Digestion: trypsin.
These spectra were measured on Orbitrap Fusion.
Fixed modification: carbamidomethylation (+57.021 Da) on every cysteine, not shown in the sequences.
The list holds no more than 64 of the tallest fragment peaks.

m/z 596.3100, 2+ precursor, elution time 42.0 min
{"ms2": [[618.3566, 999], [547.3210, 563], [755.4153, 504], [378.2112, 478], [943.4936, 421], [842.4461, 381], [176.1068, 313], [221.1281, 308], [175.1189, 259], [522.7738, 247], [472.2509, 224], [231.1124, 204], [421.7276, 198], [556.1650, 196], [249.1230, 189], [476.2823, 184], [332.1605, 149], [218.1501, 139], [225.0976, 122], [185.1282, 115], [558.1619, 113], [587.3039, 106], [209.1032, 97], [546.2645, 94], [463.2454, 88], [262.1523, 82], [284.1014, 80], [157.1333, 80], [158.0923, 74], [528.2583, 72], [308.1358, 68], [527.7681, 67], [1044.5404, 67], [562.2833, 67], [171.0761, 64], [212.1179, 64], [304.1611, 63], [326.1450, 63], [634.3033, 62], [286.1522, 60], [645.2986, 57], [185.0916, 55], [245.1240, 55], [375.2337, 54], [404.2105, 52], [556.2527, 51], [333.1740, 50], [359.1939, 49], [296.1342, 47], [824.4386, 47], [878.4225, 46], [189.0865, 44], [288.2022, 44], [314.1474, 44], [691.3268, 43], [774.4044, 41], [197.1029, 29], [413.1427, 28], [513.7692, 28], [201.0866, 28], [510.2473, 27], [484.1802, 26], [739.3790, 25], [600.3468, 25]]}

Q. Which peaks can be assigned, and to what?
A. y6 618.36 | y5 547.32 | y7 755.42 | y7++ 378.21 | y9 943.49 | y8 842.45 | a2 221.13 | y1 175.12 | y10++ 522.77 | y9++ 472.25 | b2-H2O 231.11 | y8++ 421.73 | b2 249.12 | y4 476.28 | b3-H2O 332.16 | SH internal 225.10 | prec-H2O++ 587.30 | HA internal 209.10 | y9-H2O++ 463.25 | y2 262.15 | y1-NH3 158.09 | TSH-H2O internal 308.14 | y10 1044.54 | TS-H2O internal 171.08 | TSH internal 326.15 | b6 645.30 | y2-NH3 245.12 | y3 375.23 | b5-H2O 556.25 | SHA internal 296.13 | y8-H2O 824.44 | TS internal 189.09 | b6-H2O++ 314.15 | SH-CO internal 197.10 | y10-H2O++ 513.77 | y6-H2O 600.35

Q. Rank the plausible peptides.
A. FTTSHAATLSR [99%]
Further peaks fit a co-eluting peptide: LAESVEASADAK [z=2] - b2 185.13 | y2 218.15 | y3 333.17 | y4 404.21 | y6 562.28 | y7 691.33